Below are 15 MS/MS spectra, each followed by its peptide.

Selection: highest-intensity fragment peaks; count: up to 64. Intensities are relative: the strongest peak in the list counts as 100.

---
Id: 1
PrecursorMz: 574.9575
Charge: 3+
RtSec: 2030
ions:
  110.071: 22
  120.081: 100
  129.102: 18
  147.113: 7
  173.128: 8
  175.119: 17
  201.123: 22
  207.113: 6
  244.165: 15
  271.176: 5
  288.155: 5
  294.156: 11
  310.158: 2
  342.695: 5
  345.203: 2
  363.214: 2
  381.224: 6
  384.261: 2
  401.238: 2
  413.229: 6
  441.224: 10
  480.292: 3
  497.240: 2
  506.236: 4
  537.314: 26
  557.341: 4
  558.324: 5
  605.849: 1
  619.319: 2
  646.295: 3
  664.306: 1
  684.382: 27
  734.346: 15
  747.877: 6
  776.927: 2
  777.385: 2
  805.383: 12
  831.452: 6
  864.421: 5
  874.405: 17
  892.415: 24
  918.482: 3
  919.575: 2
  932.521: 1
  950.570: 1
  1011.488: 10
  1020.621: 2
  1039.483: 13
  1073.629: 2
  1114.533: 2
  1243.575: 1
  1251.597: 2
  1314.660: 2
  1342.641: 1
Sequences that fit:
  DLSRFDASFFGVHPK (prob. 0.99)
Identified fragments:
147.113,y1
244.165,y2
381.224,y3
480.292,y4
537.314,y5
684.382,y6
342.695,y6^2+
831.452,y7
918.482,y8
747.877,y13^2+
619.319,b5
734.346,b6
805.383,b7
892.415,b8
1039.483,b9
1243.575,b11
1342.641,b12
129.102,y1-H2O
363.214,y3-H2O
874.405,b8-H2O
201.123,a2
288.155,a3
777.385,a7
864.421,a8
1011.488,a9
294.156,int(GVH)
441.224,int(FGVH)
506.236,int(SRFD)
110.071,imm H
120.081,imm F

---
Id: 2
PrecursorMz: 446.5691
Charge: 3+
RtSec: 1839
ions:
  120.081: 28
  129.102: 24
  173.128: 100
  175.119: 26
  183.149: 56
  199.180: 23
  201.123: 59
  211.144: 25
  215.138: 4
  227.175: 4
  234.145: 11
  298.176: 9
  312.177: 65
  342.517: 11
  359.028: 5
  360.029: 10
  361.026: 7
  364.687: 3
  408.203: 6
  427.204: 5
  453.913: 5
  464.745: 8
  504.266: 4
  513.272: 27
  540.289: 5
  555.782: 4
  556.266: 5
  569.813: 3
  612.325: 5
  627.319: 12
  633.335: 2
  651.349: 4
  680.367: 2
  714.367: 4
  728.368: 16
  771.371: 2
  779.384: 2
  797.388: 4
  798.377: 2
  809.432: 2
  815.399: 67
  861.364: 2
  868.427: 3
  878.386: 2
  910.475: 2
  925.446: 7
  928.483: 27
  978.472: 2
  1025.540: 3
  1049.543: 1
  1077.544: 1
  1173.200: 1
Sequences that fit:
  LIWGPYKMDSK (prob. 0.90)
Identified fragments:
234.145,y2
771.371,y6
868.427,y7
925.446,y8
556.266,y9^2+
227.175,b2
129.102,y1-H2O
199.180,a2

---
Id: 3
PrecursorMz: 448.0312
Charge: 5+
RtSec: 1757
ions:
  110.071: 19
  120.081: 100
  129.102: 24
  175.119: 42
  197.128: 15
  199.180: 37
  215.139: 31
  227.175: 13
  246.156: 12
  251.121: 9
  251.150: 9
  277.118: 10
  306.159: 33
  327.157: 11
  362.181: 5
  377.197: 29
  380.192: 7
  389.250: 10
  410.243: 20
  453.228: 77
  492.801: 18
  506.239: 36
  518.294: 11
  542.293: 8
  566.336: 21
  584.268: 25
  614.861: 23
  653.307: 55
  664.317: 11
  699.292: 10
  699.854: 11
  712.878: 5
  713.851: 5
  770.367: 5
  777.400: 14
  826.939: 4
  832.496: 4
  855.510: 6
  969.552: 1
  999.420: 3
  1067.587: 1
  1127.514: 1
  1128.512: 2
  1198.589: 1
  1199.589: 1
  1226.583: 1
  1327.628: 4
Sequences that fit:
  LLSLKYHPDKGGDEVMFMR (prob. 0.99)
Identified fragments:
175.119,y1
306.159,y2
453.228,y3
584.268,y4
227.175,b2
855.510,b7
1067.587,b9
712.878,b13^2+
777.400,b14^2+
826.939,b15^2+
199.180,a2
110.071,imm H
120.081,imm F

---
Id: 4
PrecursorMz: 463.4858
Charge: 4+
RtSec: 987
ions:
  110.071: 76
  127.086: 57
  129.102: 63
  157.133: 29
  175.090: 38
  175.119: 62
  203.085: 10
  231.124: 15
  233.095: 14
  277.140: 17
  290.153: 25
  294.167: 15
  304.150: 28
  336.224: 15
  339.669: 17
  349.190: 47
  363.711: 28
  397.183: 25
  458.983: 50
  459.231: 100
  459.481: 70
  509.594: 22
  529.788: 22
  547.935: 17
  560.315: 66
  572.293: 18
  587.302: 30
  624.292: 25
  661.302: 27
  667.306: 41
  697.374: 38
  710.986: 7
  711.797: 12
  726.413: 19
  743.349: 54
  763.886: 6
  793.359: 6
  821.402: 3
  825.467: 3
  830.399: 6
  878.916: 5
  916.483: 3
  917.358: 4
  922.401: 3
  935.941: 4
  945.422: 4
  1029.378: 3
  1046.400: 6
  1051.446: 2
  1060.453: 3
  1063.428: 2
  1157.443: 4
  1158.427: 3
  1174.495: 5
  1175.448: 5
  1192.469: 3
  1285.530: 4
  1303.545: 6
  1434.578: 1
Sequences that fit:
  HRPSEADEEELARRR (prob. 0.99)
Identified fragments:
175.119,y1
336.224,y5^2+
529.788,y8^2+
587.302,y9^2+
294.167,b2
304.150,b5^2+
339.669,b6^2+
793.359,b7
397.183,b7^2+
922.401,b8
1051.446,b9
277.140,b2-NH3
661.302,b6-NH3
830.399,b14-NH3^2+
458.983,prec-H2O^4+
459.231,prec-NH3^4+
110.071,imm H
459.481,prec-NH3^4+ isotope

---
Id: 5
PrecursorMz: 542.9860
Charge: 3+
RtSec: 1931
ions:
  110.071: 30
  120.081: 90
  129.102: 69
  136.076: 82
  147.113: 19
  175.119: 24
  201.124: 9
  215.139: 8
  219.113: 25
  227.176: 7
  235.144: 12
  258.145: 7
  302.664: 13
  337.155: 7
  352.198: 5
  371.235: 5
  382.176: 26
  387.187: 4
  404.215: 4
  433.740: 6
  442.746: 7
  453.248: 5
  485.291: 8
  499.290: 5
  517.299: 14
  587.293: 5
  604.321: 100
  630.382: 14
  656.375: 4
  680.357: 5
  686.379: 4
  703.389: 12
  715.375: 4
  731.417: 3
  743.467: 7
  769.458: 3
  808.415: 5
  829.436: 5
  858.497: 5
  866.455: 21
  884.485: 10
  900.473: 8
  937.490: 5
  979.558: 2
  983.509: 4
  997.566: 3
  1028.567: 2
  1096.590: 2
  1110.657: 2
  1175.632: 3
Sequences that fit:
  ELRKELDILLQEK (prob. 0.99)
Identified fragments:
147.113,y1
404.215,y3
517.299,y4
630.382,y5
743.467,y6
858.497,y7
656.375,b5
769.458,b6
884.485,b7
442.746,b7^2+
997.566,b8
499.290,b8^2+
1110.657,b9
129.102,y1-H2O
258.145,y2-H2O
387.187,y3-NH3
433.740,b7-H2O^2+
979.558,b8-H2O
215.139,a2

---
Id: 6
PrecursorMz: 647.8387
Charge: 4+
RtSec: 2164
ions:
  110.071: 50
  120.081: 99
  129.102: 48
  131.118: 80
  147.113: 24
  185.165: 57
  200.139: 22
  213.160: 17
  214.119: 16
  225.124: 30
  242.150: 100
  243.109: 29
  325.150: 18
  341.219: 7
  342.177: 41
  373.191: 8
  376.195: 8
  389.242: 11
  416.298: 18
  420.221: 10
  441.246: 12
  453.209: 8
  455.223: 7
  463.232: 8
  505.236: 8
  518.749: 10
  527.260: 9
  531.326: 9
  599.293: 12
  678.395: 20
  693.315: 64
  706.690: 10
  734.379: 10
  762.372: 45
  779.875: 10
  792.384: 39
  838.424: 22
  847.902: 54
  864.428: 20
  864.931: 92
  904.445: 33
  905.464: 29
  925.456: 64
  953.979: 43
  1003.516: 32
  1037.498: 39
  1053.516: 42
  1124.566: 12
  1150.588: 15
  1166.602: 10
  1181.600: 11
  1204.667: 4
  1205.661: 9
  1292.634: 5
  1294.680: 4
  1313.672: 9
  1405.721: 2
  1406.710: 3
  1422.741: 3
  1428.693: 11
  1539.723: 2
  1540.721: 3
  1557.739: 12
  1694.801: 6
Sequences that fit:
  LQVNQVVIHEDFIQSC[Carbamidomethyl]FDRLK (prob. 0.99)
Identified fragments:
147.113,y1
416.298,y3
531.326,y4
678.395,y5
838.424,y6
925.456,y7
463.232,y7^2+
1053.516,y8
527.260,y8^2+
1166.602,y9
1313.672,y10
1428.693,y11
1557.739,y12
1694.801,y13
847.902,y13^2+
904.445,y14^2+
953.979,y15^2+
1003.516,y16^2+
1124.566,y18^2+
242.150,b2
341.219,b3
1422.741,b12
129.102,y1-H2O
200.139,y3-NH3^2+
518.749,y8-NH3^2+
1539.723,y12-H2O
1540.721,y12-NH3
225.124,b2-NH3
1405.721,b12-NH3
185.165,int(VI-CO)
213.160,int(VI)
214.119,int(VN)
243.109,int(NQ)
342.177,int(QVN)
441.246,int(VNQV)
110.071,imm H
120.081,imm F

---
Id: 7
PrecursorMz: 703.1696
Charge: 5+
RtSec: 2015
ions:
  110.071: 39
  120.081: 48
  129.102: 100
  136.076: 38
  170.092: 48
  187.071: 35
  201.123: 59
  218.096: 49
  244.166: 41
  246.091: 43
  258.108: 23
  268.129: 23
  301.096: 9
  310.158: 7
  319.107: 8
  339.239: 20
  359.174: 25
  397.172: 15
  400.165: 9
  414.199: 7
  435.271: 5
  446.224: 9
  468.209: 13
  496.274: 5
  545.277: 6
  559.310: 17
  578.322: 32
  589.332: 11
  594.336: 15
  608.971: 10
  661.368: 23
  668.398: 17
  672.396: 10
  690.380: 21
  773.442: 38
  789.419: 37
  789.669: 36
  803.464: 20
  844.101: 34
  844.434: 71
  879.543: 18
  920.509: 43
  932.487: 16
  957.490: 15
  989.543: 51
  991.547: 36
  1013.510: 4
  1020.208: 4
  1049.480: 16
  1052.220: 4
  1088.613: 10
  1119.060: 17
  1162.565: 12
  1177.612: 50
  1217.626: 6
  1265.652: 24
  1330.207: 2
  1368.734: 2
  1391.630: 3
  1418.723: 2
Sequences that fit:
  NMLPSTPLKPPVPNLHEDIQKLNC[Carbamidomethyl]NPELFR (prob. 0.90)
Identified fragments:
435.271,y3
661.368,y5
1049.480,y8
1162.565,y9
1418.723,y11
1013.510,y16^2+
1119.060,y18^2+
1265.652,y21^2+
844.101,y21^3+
246.091,b2
359.174,b3
218.096,a2
339.239,int(PLK)
496.274,int(PSTPL)
110.071,imm H
120.081,imm F
844.434,y21^3+ isotope

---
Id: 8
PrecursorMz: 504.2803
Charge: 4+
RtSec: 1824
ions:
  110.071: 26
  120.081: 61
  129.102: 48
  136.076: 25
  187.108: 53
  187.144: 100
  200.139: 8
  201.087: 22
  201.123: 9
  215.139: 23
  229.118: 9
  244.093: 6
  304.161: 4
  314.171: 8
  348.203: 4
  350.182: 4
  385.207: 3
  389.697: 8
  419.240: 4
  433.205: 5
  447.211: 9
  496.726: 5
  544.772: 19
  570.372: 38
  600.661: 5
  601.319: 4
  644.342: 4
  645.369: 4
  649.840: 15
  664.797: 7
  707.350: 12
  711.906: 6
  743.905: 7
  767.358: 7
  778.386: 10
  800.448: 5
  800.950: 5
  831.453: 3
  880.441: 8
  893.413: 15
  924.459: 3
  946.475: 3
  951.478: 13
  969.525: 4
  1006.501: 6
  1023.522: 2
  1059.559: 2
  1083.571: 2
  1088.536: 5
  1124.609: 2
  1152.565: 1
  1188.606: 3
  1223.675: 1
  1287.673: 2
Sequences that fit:
  TLAEIAKVELDNM[Oxidation]PLRGK (prob. 0.99)
Identified fragments:
570.372,y5
831.453,y7
946.475,y8
1059.559,y9
1188.606,y10
1287.673,y11
644.342,y11^2+
743.905,y13^2+
800.448,y14^2+
600.661,y16^3+
215.139,b2
129.102,y1-H2O
187.108,y2-NH3
1124.609,y10-CH4SO
1223.675,y11-CH4SO
711.906,y13-CH4SO^2+
187.144,a2
314.171,int(LAE)
385.207,int(AEIA)
800.950,y14^2+ isotope

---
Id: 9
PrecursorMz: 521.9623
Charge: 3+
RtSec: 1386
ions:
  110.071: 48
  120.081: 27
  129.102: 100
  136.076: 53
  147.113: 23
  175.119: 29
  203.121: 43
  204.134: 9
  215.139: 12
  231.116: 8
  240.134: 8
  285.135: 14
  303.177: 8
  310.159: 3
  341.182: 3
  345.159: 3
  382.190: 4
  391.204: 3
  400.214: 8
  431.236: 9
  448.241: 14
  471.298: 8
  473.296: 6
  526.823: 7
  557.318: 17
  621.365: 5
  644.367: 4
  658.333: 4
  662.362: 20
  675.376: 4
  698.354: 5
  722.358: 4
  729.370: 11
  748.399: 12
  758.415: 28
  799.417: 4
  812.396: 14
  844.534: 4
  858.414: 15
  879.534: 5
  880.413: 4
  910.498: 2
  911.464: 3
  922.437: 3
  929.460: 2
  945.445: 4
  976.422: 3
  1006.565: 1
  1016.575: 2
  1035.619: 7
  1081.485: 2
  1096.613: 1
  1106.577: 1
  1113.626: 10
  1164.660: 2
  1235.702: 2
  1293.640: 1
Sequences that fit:
  LTNAEGVEFKLSKK (prob. 0.90)
Identified fragments:
147.113,y1
879.534,y7
1035.619,y9
1164.660,y10
1235.702,y11
675.376,y12^2+
215.139,b2
400.214,b4
129.102,y1-H2O
120.081,imm F

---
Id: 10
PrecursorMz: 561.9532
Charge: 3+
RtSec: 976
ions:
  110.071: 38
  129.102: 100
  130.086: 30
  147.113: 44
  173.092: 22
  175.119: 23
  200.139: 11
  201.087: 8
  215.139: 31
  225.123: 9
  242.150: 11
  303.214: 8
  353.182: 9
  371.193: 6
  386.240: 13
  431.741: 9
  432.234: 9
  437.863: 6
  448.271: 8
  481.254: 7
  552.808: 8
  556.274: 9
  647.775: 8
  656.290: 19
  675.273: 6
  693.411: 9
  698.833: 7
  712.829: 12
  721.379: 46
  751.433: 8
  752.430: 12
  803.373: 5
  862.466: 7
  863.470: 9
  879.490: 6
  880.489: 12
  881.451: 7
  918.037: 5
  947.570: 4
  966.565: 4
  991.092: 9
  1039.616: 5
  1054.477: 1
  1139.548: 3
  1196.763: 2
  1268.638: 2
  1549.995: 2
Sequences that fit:
  REEEMKNHQEILK (prob. 0.99)
Identified fragments:
147.113,y1
675.273,b5
803.373,b6
1054.477,b8
656.290,b10^2+
712.829,b11^2+
129.102,y1-H2O
130.086,y1-NH3
863.470,y7-H2O
432.234,y7-H2O^2+
647.775,b10-NH3^2+
556.274,prec-NH3^3+
353.182,int(QEI-H2O)
371.193,int(QEI)
110.071,imm H

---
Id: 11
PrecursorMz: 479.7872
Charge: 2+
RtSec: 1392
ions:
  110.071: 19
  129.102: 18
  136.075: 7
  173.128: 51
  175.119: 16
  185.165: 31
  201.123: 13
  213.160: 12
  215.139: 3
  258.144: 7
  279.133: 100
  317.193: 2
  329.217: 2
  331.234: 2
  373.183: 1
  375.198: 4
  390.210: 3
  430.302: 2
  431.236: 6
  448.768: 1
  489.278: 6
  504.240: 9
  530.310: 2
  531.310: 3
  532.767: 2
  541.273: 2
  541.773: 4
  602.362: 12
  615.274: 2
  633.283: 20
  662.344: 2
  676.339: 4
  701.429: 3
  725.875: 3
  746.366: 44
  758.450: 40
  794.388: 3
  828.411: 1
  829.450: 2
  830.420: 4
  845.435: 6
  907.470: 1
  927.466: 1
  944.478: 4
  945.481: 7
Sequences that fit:
  TVGVLVSQR (prob. 0.99)
Identified fragments:
175.119,y1
390.210,y3
489.278,y4
602.362,y5
701.429,y6
758.450,y7
201.123,b2
258.144,b3
373.183,y3-NH3
173.128,a2

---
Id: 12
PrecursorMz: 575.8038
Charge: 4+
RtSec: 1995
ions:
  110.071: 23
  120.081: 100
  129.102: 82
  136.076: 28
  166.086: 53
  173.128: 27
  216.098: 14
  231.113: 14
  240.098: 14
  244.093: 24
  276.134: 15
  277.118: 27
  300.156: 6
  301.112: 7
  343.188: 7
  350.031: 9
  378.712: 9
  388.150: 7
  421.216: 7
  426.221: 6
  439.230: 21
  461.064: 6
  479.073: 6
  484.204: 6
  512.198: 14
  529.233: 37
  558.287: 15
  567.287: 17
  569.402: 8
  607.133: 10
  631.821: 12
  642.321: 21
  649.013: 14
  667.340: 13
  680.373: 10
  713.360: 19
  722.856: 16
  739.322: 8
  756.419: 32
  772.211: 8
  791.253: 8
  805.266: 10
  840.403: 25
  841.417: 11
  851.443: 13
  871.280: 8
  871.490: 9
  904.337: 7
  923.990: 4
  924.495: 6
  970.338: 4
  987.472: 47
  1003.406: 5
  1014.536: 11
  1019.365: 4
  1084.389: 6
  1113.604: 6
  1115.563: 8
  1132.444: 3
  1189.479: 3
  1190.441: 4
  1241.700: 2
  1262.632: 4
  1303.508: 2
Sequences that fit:
  NEIPEEALYKVYTFNSVRK (prob. 0.90)
Identified fragments:
1014.536,y8
1113.604,y9
1241.700,y10
923.990,y15^2+
244.093,b2
129.102,y1-H2O
216.098,a2
120.081,imm F
136.076,imm Y
924.495,y15^2+ isotope

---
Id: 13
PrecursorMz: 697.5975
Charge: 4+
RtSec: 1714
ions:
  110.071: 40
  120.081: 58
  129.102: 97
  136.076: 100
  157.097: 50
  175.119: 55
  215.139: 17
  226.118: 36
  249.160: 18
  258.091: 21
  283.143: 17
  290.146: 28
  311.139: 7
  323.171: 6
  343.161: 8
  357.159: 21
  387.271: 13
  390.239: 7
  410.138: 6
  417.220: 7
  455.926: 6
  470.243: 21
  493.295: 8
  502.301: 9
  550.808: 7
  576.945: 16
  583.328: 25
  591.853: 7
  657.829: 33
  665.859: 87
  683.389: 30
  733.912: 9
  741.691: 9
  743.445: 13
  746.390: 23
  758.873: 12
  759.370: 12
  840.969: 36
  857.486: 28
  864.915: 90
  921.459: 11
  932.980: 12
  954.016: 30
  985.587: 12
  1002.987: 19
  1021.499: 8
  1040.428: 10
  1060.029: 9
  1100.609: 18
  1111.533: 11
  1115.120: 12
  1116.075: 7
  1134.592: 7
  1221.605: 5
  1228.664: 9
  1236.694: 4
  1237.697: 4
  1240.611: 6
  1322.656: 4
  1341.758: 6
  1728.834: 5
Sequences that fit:
  EAPC[Carbamidomethyl]VLIYIPDGHTKEMPTSGSKEK (prob. 0.90)
Identified fragments:
417.220,y8^2+
1221.605,y11
1322.656,y12
758.873,y14^2+
1728.834,y16
864.915,y16^2+
576.945,y16^3+
921.459,y17^2+
1002.987,y18^2+
1116.075,y20^2+
129.102,y1-H2O
1111.533,b20-H2O^2+
343.161,int(PTSG)
357.159,int(PC[Carbamidomethyl]V)
390.239,int(LIY)
470.243,int(PC[Carbamidomethyl]VL)
583.328,int(PC[Carbamidomethyl]VLI)
746.390,int(PC[Carbamidomethyl]VLIY)
110.071,imm H
136.076,imm Y
759.370,y14^2+ isotope

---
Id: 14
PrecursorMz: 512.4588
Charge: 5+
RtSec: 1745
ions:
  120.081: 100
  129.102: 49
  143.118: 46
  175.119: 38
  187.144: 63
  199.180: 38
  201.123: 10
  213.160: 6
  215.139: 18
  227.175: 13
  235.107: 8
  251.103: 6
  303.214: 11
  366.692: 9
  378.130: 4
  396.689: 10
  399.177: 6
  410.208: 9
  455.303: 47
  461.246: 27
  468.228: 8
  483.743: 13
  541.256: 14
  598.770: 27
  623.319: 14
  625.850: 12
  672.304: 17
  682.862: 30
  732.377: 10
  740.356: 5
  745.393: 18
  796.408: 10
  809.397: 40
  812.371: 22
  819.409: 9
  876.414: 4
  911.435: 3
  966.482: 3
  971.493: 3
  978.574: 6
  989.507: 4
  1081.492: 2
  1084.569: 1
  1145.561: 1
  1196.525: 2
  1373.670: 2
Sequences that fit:
  IIASYKHTTSIFDDFSHYEKR (prob. 0.90)
Identified fragments:
175.119,y1
303.214,y2
732.377,y5
366.692,y5^2+
819.409,y6
410.208,y6^2+
966.482,y7
483.743,y7^2+
541.256,y8^2+
1196.525,y9
598.770,y9^2+
672.304,y10^2+
227.175,b2
1084.569,b10-H2O
199.180,a2
378.130,int(FDD)
120.081,imm F

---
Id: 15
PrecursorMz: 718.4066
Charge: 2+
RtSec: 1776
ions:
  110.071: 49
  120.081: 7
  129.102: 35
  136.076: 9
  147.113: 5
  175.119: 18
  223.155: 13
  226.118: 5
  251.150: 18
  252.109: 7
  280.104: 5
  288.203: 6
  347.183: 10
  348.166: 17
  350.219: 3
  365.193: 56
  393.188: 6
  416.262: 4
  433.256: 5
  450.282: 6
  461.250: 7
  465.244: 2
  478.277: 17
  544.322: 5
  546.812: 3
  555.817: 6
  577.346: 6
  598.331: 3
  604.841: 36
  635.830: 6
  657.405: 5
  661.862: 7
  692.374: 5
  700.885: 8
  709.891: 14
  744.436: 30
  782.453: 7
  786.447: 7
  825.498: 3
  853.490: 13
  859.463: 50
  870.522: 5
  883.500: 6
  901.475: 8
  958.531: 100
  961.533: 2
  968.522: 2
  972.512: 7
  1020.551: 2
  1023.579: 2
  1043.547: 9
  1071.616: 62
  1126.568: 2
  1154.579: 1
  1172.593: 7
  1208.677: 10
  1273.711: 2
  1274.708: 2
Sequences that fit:
  LNHLVDSLQQLR (prob. 0.99)
Identified fragments:
175.119,y1
288.203,y2
416.262,y3
544.322,y4
657.405,y5
744.436,y6
859.463,y7
958.531,y8
1071.616,y9
1208.677,y10
604.841,y10^2+
661.862,y11^2+
365.193,b3
478.277,b4
577.346,b5
692.374,b6
1020.551,b9
347.183,b3-H2O
348.166,b3-NH3
461.250,b4-NH3
450.282,a4
709.891,prec-NH3^2+
223.155,int(HL-CO)
251.150,int(HL)
252.109,int(NH)
350.219,int(HLV)
465.244,int(HLVD)
110.071,imm H

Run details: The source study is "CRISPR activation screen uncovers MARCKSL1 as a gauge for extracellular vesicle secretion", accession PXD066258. Sample: Homo sapiens. The study asks how cells balance plasma membrane budding and late endosome fusion in extracellular vesicle release, following up a CRISPRa screen that identified MARCKSL1 as a regulator of CD63 surface display. These runs are gel bands from TurboID proximity biotinylation pull-downs used to find MARCKSL1 interaction partners in human cells. Proteolysis was carried out with trypsin. Method used for fragmentation: HCD.